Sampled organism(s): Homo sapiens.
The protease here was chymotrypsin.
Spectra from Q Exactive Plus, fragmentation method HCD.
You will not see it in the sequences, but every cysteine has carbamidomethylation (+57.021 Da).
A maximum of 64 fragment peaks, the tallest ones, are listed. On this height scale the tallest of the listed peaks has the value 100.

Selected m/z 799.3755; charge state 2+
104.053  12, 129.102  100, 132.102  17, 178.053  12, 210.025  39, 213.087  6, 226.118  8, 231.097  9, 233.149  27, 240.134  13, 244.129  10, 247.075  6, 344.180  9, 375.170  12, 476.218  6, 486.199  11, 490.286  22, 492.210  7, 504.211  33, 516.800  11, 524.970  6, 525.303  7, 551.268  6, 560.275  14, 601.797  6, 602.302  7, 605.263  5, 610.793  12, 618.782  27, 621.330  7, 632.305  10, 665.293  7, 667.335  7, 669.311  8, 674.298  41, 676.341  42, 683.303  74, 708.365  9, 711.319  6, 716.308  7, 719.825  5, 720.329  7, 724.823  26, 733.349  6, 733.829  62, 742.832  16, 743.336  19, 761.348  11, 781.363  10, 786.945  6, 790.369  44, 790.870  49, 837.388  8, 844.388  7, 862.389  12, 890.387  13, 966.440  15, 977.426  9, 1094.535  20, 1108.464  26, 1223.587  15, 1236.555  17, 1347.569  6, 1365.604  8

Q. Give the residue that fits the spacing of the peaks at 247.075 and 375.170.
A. Measured gap 128.095 versus residue mass 128.095: a match to lysine (K).

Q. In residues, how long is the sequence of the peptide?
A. 13 residues long.

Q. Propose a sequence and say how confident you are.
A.
1. MDKEKEESMKETL [99%]

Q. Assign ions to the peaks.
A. immonium M = 104.053 | y1 = 132.102 | ET-H2O internal = 213.087 | ET internal = 231.097 | y2 = 233.149 | DK internal = 244.129 | b2 = 247.075 | y3-H2O = 344.180 | b3 = 375.170 | a4 = 476.218 | b4-H2O = 486.199 | y4 = 490.286 | b4 = 504.211 | b10 2+ = 618.782 | y5 = 621.330 | b5 = 632.305 | y11-H2O 2+ = 667.335 | b11-H2O 2+ = 674.298 | y11 2+ = 676.341 | b11 2+ = 683.303 | y6 = 708.365 | b12-H2O 2+ = 724.823 | a6 = 733.349 | b12 2+ = 733.829 | b6-H2O = 743.336 | b6 = 761.348 | p-H2O 2+ = 790.369 | p-NH3 2+ = 790.870 | b7 = 890.387 | y8 = 966.440 | b8 = 977.426 | y9 = 1094.535 | b9 = 1108.464 | y10 = 1223.587 | b10 = 1236.555 | b11 = 1365.604

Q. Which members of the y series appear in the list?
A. y1, y2, y4, y5, y6, y8, y9, y10 and y11.

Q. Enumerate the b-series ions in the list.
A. b2, b3, b4, b5, b6, b7, b8, b9, b10, b11 and b12.